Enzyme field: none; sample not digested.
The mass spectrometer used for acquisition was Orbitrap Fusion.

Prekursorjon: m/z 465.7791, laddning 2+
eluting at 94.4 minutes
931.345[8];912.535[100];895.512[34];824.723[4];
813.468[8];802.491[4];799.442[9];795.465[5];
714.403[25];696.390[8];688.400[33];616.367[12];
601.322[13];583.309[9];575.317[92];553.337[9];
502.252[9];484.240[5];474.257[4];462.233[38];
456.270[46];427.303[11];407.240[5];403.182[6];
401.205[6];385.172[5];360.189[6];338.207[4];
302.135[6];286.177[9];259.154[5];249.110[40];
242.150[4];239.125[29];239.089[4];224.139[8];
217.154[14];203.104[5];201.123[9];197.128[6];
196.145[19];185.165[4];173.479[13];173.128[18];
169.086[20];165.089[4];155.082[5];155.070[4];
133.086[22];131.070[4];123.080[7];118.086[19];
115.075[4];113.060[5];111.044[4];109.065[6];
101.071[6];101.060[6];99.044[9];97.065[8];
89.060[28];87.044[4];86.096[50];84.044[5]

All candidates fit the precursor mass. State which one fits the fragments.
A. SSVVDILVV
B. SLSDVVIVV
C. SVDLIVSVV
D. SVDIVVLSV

Candidate B: SLSDVVIVV. Ion matches (b and y): 5 for A, 8 for B, 5 for C and 3 for D.

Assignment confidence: very high
Peak labels: 118.086 is y(1), 217.154 is y(2), 201.123 is b(2), 403.182 is b(4), 502.252 is b(5), 601.322 is b(6), 714.403 is b(7), 813.468 is b(8), 385.172 is b(4)-H2O, 484.240 is b(5)-H2O, 583.309 is b(6)-H2O, 696.390 is b(7)-H2O, 795.465 is b(8)-H2O, 173.128 is a(2), 474.257 is a(5), 302.135 is int. SDV, 401.205 is int. SDVV, 86.096 is Imm-L/I